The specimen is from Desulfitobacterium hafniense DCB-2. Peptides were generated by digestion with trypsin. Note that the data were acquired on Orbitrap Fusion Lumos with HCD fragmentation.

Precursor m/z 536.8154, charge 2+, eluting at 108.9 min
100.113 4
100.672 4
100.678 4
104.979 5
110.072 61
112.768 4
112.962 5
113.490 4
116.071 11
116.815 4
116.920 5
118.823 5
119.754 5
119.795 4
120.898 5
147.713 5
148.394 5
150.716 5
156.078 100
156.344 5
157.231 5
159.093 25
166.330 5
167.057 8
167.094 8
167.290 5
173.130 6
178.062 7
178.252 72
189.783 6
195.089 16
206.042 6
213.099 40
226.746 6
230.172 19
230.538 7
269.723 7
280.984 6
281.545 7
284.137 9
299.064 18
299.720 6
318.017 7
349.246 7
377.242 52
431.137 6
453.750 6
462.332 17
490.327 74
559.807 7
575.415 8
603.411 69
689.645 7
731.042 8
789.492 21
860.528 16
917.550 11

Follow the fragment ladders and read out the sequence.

The neutral mass is 1071.616 Da for the 2+ precursor at m/z 536.8154.

y ions: C-terminus first, starting mass water plus a proton (19.018):
y1 156.078: +137.060 = H
y2 213.099: +57.021 = G
y3 284.137: +71.038 = A
Step from the final y ion to the whole peptide (MH+): 788.49 = a gap that this step does not resolve

b ladder from the N-terminus, baseline proton = 1.007:
b1 377.242: +376.235 = F with the terminal +229.16
b2 490.327: +113.085 = L/I
b3 603.411: +113.084 = L/I
b4 789.492: +186.081 = W
b5 860.528: +71.036 = A
b6 917.550: +57.022 = G
What remains between the final b ion and the whole peptide (MH+, less water)? 137.06 = H

The matching sequence is (+229.16)-FLIWAGH, which has a calculated mass of 1071.607 Da. Note that the steps do not separate L from I.

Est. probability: 99%
Peak identities: y1 +H 156.08, y2 +G 213.10, y3 +A 284.14, b1 +(+229.16)-F 377.24, b2 +L 490.33, b3 +I 603.41, b4 +W 789.49, b5 +A 860.53, b6 +G 917.55, y2-H2O 195.09, a1 349.25, a2 462.33, a3 575.42, imm. H 110.07, imm. W 159.09, tag ion 230.17